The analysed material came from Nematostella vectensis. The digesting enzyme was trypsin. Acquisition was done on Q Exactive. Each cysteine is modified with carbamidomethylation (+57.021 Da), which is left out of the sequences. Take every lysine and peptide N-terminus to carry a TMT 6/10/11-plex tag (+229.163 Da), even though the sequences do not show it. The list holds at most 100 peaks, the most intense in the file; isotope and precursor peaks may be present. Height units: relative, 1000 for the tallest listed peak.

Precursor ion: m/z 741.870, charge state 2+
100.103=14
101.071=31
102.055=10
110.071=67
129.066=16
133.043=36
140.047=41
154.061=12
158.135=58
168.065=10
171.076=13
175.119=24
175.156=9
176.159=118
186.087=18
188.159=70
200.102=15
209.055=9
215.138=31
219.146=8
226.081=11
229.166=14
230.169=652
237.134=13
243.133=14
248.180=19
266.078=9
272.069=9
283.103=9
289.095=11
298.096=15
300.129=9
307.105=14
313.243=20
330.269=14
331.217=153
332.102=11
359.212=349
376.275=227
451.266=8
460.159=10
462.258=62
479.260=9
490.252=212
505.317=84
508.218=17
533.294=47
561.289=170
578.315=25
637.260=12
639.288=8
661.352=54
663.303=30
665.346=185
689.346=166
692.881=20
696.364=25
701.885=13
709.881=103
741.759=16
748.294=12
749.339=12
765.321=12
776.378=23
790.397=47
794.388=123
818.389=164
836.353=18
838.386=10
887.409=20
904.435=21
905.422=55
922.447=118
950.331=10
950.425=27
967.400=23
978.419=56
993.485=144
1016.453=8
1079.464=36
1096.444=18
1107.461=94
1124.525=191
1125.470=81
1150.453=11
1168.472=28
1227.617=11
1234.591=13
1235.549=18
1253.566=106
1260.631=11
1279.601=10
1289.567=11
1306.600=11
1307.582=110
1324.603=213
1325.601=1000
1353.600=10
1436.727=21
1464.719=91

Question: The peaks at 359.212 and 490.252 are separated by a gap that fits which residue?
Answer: The spacing comes out at 131.040. That corresponds to methionine (M), residue mass 131.040.

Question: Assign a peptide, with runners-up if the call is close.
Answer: EMAQECEK (confidence 0.99)

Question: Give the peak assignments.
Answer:
Q immonium: 101.07
E immonium: 102.06
C(cam) immonium: 133.04
internal AQ: 200.10
intact tag: 230.17
a(1): 331.22
b(1): 359.21
y(1): 376.28
a(2): 462.26
b(2): 490.25
y(2): 505.32
a(3): 533.29
b(3): 561.29
a(4): 661.35
y(3): 665.35
b(4): 689.35
y(4)-18: 776.38
a(5): 790.40
y(4): 794.39
b(5): 818.39
y(5)-18: 904.44
y(5)-17: 905.42
y(5): 922.45
a(6): 950.43
b(6): 978.42
y(6): 993.49
a(7): 1079.46
b(7): 1107.46
y(7): 1124.53

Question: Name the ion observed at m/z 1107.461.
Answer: m/z 1107.461 corresponds to b(7), i.e. the first 7 residues (EMAQECE), charge 1+.

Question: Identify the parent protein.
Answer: ATP synthase subunit d, mitochondrial (NEMVEDRAFT_v1g191692, A7SNG9), residues 96 to 103.